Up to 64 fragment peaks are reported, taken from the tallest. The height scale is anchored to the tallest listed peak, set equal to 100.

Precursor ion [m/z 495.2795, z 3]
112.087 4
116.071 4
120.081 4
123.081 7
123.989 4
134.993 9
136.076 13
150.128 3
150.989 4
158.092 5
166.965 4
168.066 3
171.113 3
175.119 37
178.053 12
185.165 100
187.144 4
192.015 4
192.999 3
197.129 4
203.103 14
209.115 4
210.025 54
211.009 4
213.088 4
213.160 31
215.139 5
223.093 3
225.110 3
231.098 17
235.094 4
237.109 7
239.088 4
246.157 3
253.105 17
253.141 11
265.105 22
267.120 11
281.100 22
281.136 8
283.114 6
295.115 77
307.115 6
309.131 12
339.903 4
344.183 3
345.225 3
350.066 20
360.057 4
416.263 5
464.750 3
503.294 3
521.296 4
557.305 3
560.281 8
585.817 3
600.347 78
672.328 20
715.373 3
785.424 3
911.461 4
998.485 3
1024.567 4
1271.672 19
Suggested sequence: VLTELGRDPSAAVR
Chance of being right: 99%
Modified residues: none
Chemical formula: C63H110N20O21
Mass error: +0.8 ppm
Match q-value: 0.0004
Neutral mass: 1482.817 Da
Residues whose order the peaks leave open: V1-L2, G6-R7, A12-V13
Ion assignments: {"112.087": "imm. R-17", "158.092": "y1-17", "175.119": "y1", "185.165": "a2", "213.160": "b2", "344.183": "internal-LTE", "345.225": "y3", "416.263": "y4", "464.750": "y9^2+", "503.294": "y5", "521.296": "y10^2+", "585.817": "y11^2+", "600.347": "y6", "715.373": "y7", "911.461": "y9-17", "1271.672": "y12"}

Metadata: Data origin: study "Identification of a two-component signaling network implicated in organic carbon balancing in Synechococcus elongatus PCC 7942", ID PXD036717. Taxonomy: Synechococcus elongatus PCC 7942 = FACHB-805. Sample details: strain: PCC 7942; material: cells; genotype: sucrose export strain (CscB-SPS); extract: streptavidin-enriched biotinylated proteins; comparison: CikB-APEX2 bait versus parent strain without fusion. Protein digestion was performed with trypsin. The instrument in this experiment was Q Exactive. Note that fragments of known charge are reported as if singly charged.